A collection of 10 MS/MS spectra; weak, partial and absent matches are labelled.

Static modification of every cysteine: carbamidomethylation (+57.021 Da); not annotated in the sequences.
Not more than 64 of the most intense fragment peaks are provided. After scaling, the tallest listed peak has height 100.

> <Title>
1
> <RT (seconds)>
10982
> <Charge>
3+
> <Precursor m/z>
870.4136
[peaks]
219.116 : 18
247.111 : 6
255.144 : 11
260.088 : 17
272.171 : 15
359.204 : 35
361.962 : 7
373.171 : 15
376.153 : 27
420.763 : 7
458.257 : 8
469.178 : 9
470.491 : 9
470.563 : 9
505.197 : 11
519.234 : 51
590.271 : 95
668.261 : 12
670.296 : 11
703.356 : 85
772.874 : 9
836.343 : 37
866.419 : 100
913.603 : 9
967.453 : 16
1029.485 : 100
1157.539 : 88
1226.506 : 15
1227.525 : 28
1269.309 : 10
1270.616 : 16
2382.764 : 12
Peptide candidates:
#1 M[+15.9949]VEEYSVLSGDILQYYLACSPR [high, 99%]
Bonds covered: 14 of 21
Source protein: Protein tweety homolog 3 (TTYH3, Q9C0H2)
Precursor neutral mass: 2608.219 Da
Fragment annotation: 219.12 = a2, 247.11 = b2, 255.14 = y2-NH3, 260.09 = int(SGD), 272.17 = y2, 359.20 = y3, 373.17 = int(LSGD), 376.15 = b3, 505.20 = b4, 519.23 = y4, 590.27 = y5, 668.26 = b5, 703.36 = y6, 836.34 = b7-H2O, 866.42 = y7, 967.45 = b8, 1029.49 = y8, 1157.54 = y9, 1270.62 = y10

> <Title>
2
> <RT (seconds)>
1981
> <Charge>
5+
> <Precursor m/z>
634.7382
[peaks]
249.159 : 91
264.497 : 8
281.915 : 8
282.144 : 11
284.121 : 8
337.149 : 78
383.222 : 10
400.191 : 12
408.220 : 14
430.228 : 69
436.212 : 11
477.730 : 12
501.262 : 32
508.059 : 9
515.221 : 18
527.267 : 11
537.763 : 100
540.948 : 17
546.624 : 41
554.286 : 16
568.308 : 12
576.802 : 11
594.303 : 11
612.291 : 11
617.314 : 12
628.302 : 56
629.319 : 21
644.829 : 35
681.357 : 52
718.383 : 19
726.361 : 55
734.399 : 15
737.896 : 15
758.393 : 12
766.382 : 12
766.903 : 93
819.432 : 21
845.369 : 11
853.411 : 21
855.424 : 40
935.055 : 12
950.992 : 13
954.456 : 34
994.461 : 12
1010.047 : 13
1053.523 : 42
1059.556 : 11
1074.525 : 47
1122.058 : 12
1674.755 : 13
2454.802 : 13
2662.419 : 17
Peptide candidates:
#1 YLKYSKNILDRQDPPSVVVTSHQAPGEK [fairly high, 90%]
Bonds covered: 12 of 27
Source protein: Zinc-alpha-2-glycoprotein (AZGP1, P25311)
Precursor neutral mass: 3168.655 Da
Fragment annotation: 249.16 = a2, 282.14 = int(PPS), 284.12 = int(PGE), 383.22 = b6-H2O^2, 400.19 = int(DRQ), 430.23 = y4, 477.73 = y9^2, 501.26 = y5, 515.22 = int(DRQD), 527.27 = y10^2, 546.62 = b13^3, 568.31 = b4, 576.80 = y11^2, 612.29 = y6-NH3, 629.32 = y6, 718.38 = y14^2, 758.39 = y21^3, 766.38 = y7, 766.90 = y15^2, 819.43 = b13^2, 853.41 = y8, 950.99 = b16-H2O^2, 954.46 = y9, 1053.52 = y10

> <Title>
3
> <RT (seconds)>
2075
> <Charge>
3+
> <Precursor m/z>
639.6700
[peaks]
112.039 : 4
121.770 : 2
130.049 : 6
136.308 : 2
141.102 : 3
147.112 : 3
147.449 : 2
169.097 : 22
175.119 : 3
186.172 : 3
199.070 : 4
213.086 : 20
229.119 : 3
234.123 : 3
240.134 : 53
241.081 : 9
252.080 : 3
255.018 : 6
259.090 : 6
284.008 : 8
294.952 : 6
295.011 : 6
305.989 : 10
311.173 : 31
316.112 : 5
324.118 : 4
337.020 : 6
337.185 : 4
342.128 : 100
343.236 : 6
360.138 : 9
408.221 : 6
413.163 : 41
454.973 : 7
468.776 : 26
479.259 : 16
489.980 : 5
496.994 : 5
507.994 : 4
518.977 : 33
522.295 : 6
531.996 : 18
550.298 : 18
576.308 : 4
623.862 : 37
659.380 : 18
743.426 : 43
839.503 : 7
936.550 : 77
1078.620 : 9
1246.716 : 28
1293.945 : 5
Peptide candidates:
#1 [+43.0058]-SETAPAAPAAAPPAEKAPVK [fairly high, 90%]
Bonds covered: 8 of 19
Source protein: Histone H1.2 (H1-2, P16403)
Precursor neutral mass: 1915.988 Da
Fragment annotation: 147.11 = y1, 240.13 = int(APA), 311.17 = int(APAA), 337.19 = int(PAAP), 343.24 = y3, 408.22 = int(PAAPA), 468.78 = y9^2, 479.26 = int(PAAPAA), 623.86 = y13^2, 659.38 = y14^2, 743.43 = y16^2, 839.50 = y8, 936.55 = y9, 1078.62 = y11, 1246.72 = y13

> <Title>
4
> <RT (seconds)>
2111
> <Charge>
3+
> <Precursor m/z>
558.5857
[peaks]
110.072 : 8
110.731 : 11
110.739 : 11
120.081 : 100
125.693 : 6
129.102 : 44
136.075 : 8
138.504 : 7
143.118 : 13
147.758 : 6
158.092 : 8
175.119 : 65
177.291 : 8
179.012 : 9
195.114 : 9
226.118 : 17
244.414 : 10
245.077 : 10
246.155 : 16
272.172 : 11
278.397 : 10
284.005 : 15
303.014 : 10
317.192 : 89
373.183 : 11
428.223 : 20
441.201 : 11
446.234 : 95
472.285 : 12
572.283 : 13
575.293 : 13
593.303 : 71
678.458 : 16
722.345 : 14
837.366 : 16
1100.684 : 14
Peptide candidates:
#1 DKFQETSDEFEAAR picked at isotope +1 [fairly high, 90%]
Bonds covered: 7 of 13
Source protein: Structural maintenance of chromosomes protein 1A (SMC1A, Q14683)
Precursor neutral mass: 1672.735 Da (M+1 peak)
Fragment annotation: 120.08 = immonium F, 158.09 = y1-NH3, 175.12 = y1, 226.12 = b2-H2O, 245.08 = int(DE), 246.16 = y2, 317.19 = y3, 373.18 = b3-H2O, 428.22 = y4-H2O, 446.23 = y4, 575.29 = y5-H2O, 593.30 = y5, 722.35 = y6, 837.37 = y7

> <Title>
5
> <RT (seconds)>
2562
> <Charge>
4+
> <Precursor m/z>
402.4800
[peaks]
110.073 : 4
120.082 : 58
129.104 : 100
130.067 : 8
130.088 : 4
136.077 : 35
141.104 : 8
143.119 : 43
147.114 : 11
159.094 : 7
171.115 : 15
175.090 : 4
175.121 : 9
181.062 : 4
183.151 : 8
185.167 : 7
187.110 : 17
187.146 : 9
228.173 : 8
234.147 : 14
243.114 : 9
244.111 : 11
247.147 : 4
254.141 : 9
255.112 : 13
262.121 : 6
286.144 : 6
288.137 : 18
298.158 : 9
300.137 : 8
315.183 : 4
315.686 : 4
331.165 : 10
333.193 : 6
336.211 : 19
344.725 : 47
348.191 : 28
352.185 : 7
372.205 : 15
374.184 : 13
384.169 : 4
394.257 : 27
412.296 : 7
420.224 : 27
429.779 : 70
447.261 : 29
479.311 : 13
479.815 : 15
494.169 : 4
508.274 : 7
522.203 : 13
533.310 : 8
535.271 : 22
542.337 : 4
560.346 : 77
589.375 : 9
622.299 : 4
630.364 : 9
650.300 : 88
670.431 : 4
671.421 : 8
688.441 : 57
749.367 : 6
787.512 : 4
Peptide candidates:
#1 KWGYDVAVKIVNSK [high, 99%]
Bonds covered: 12 of 13
Source protein: Receptor-interacting serine/threonine-protein kinase 3 (RIPK3, Q9Y572)
Precursor neutral mass: 1605.891 Da
Fragment annotation: 129.10 = y1-H2O, 130.09 = y1-NH3, 136.08 = immonium Y, 143.12 = int(VA-CO), 147.11 = y1, 159.09 = immonium W, 171.12 = int(VA), 228.17 = int(VK), 234.15 = y2, 244.11 = int(WG), 286.14 = int(DVA), 298.16 = b2-NH3, 315.18 = b2, 331.17 = y3-NH3, 336.21 = y6-NH3^2, 344.73 = y6^2, 348.19 = y3, 372.21 = b3, 394.26 = y7^2, 412.30 = int(AVKI), 429.78 = y8^2, 447.26 = y4, 479.31 = y9^2, 479.82 = y9^2 isotope, 522.20 = int(WGYD), 535.27 = b4, 542.34 = y5-H2O, 560.35 = y5, 630.36 = b11^2, 650.30 = b5, 670.43 = y6-H2O, 671.42 = y6-NH3, 688.44 = y6, 749.37 = b6, 787.51 = y7

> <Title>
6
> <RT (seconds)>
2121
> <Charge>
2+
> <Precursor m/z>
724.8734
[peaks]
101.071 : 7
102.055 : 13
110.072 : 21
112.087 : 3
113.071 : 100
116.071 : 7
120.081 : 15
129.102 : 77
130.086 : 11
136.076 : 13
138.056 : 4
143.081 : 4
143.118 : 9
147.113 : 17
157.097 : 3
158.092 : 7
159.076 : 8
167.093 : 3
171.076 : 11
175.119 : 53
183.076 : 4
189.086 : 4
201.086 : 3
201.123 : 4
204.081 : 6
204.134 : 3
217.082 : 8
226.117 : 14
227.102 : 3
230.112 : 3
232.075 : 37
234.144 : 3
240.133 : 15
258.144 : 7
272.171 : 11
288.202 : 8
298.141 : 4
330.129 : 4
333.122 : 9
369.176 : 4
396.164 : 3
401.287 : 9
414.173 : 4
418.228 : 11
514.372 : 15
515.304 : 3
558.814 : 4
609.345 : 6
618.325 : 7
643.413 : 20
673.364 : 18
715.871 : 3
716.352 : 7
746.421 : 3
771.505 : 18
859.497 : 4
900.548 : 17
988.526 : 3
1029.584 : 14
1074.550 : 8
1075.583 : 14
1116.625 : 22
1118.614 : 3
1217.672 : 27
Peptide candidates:
#1 [+43.0058]-GMTSEEKEILIR [high, 99%]
Bonds covered: 10 of 11
Source protein: Periostin (POSTN, Q15063)
Precursor neutral mass: 1447.732 Da
Fragment annotation: 102.06 = immonium E, 112.09 = immonium R-NH3, 158.09 = y1-NH3, 175.12 = y1, 204.08 = a2, 232.08 = b2, 288.20 = y2, 333.12 = b3, 401.29 = y3, 514.37 = y4, 515.30 = y8^2, 558.81 = y9^2, 609.35 = y10^2, 643.41 = y5, 715.87 = prec-H2O^2, 716.35 = prec-NH3^2, 771.51 = y6, 900.55 = y7, 1029.58 = y8, 1116.63 = y9, 1217.67 = y10

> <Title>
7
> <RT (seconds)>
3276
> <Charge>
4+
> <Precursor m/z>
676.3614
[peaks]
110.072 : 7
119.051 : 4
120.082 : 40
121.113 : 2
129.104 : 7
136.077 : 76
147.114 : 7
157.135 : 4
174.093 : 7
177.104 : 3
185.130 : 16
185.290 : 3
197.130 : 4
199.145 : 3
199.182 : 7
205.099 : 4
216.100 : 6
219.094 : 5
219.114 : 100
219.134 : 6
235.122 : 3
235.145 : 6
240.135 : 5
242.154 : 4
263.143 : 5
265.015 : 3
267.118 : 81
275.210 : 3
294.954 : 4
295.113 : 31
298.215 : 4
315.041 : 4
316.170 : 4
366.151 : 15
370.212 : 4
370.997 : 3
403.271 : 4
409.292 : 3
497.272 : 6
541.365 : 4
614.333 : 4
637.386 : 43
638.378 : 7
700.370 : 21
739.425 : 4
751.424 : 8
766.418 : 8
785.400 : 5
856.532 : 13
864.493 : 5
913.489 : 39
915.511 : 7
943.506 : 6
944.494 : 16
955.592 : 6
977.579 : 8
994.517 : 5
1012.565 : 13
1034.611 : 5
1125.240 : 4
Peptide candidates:
#1 YMALIQHSTIIGFSQVFEPHQKK [fairly high, 90%]
Bonds covered: 9 of 22
Source protein: Interleukin-17 receptor B (IL17RB, Q9NRM6)
Precursor neutral mass: 2701.416 Da
Fragment annotation: 110.07 = immonium H, 120.08 = immonium F, 129.10 = y1-H2O, 136.08 = immonium Y, 147.11 = y1, 157.14 = int(AL-CO), 177.10 = int(GF-CO), 185.13 = int(AL), 205.10 = int(GF), 216.10 = int(SQ), 235.12 = int(PH), 242.15 = int(IQ), 267.12 = a2, 275.21 = y2, 295.11 = b2, 298.22 = int(ALI), 316.17 = int(MAL), 366.15 = b3, 403.27 = y3, 614.33 = y10^2, 637.39 = y5, 913.49 = y7, 1012.57 = y8

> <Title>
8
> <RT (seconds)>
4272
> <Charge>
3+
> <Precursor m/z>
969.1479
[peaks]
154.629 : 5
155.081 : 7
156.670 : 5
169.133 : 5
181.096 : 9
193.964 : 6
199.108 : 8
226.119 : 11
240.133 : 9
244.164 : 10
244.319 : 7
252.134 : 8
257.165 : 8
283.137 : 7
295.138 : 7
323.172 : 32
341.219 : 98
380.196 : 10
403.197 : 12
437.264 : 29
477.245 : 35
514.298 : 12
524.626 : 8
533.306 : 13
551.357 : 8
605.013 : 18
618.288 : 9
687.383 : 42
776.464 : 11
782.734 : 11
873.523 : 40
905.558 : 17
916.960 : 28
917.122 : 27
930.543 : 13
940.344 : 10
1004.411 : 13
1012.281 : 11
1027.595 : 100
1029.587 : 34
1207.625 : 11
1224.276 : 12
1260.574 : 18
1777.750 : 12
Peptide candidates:
#1 GPQSNYGGPYPAAPTFGSQPGPPQPLPPK picked at isotope +1 [medium, 80%]
#2 GPQSNYGGPYPAAPTFGSQ[+0.9840]PGPPQPLPPK [very low, 5%]
Source protein: Protein transport protein Sec24C (SEC24C, P53992)
Precursor neutral mass: 2904.422 Da (M+1 peak)
Fragment annotation for the leading candidate: 155.08 = b2, 181.10 = int(PT-H2O), 199.11 = int(PT), 226.12 = int(PQ), 240.13 = int(PAA), 244.16 = y2, 252.13 = int(PGP), 283.14 = b3, 323.17 = int(PPQ), 341.22 = y3, 380.20 = int(QPGP), 403.20 = int(YPAA), 437.26 = y8^2, 477.25 = int(PGPPQ), 514.30 = y10^2, 533.31 = int(PPQPL), 551.36 = y5, 618.29 = int(PTFGSQ), 776.46 = y7, 873.52 = y8, 930.54 = y9, 1004.41 = b10-NH3, 1027.60 = y10, 1260.57 = b13

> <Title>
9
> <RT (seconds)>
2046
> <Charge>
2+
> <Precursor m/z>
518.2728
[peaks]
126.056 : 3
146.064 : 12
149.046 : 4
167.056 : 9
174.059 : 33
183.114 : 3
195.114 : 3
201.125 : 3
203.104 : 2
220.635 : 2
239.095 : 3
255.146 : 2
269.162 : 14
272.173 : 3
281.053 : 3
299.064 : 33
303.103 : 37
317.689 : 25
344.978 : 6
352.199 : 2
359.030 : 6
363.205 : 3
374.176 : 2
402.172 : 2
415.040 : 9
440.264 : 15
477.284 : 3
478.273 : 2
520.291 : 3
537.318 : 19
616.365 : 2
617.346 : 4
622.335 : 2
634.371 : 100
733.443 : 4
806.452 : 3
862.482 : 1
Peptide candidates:
#1 [+42.0106]-MEVPPPAPR [high, 99%]
Bonds covered: 6 of 8
Source protein: Complex I assembly factor TIMMDC1, mitochondrial (TIMMDC1, Q9NPL8)
Precursor neutral mass: 1034.531 Da
Fragment annotation: 146.06 = a1, 174.06 = b1, 195.11 = int(PP), 220.64 = y4^2, 255.15 = y2-NH3, 269.16 = y5^2, 272.17 = y2, 303.10 = b2, 317.69 = y6^2, 363.21 = int(PPPA), 374.18 = a3, 402.17 = b3, 440.26 = y4, 520.29 = y5-NH3, 537.32 = y5, 617.35 = y6-NH3, 634.37 = y6, 733.44 = y7, 862.48 = y8

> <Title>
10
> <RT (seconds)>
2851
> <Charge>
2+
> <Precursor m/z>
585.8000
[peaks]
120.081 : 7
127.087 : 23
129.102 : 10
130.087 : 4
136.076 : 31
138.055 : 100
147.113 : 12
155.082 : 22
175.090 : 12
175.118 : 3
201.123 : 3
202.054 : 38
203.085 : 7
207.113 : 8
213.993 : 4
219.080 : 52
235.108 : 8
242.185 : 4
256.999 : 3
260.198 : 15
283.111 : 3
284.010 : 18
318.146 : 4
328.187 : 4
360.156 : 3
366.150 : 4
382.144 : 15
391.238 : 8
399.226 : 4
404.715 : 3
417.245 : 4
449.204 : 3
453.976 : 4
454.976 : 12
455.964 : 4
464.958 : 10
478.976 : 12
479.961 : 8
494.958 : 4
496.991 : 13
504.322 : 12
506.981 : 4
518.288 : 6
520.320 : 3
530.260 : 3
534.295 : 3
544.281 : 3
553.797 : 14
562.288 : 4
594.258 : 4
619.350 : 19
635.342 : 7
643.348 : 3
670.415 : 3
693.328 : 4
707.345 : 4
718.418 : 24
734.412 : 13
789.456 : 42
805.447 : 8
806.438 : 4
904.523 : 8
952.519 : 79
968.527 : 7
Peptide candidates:
#1 AM[+15.9949]YAVDLMLK [high, 99%]
Bonds covered: 8 of 9
Source protein: Tubulin--tyrosine ligase-like protein 12 (TTLL12, Q14166)
Precursor neutral mass: 1169.585 Da
Fragment annotation: 129.10 = y1-H2O, 130.09 = y1-NH3, 136.08 = immonium Y, 147.11 = y1, 155.08 = b2-CH4SO, 207.11 = int(YA-CO), 219.08 = b2, 235.11 = int(YA), 242.19 = y2-H2O, 260.20 = y2, 318.15 = b3-CH4SO, 328.19 = int(VDL), 382.14 = b3, 391.24 = y3, 399.23 = int(AVDL), 449.20 = int(YAVD), 504.32 = y4, 553.80 = prec-CH4SO^2, 619.35 = y5, 718.42 = y6, 789.46 = y7, 952.52 = y8

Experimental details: The specimen is from Homo sapiens. Peptides were produced with trypsin as the protease. The data were collected using HCD fragmentation.